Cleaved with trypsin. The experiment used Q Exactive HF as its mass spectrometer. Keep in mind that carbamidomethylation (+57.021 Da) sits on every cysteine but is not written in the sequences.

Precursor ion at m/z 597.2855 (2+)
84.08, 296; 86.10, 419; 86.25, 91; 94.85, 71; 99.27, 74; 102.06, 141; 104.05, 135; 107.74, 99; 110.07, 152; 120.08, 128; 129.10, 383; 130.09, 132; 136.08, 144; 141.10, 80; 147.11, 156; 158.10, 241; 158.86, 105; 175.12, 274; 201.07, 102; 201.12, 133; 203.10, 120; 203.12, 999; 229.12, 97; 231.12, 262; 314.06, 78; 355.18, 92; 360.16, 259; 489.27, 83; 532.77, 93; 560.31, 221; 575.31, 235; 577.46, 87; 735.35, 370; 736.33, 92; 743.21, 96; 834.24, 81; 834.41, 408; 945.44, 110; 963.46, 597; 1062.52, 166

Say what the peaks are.
175.12 -> y1 +R, 575.31 -> y5, 735.35 -> y6 +C, 834.41 -> y7 +V, 963.46 -> y8 +E, 1062.52 -> y9 +V, 231.12 -> b2 +MV, 360.16 -> b3 +E, 945.44 -> y8-H2O, 203.12 -> a2, 201.12 -> internal-VE-CO, 229.12 -> internal-VE, 86.10 -> immonium L/I, 102.06 -> immonium E, 104.05 -> immonium M

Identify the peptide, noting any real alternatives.
MVEVCGTIER, probability 99%

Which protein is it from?
Fatty acid synthase subunit beta (ASPBRDRAFT_194025, A0A1L9UV02), residues 1412 to 1421.

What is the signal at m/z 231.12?
The peak at m/z 231.12 comes from b2, that is, the first 2 residues (MV), charge 1+.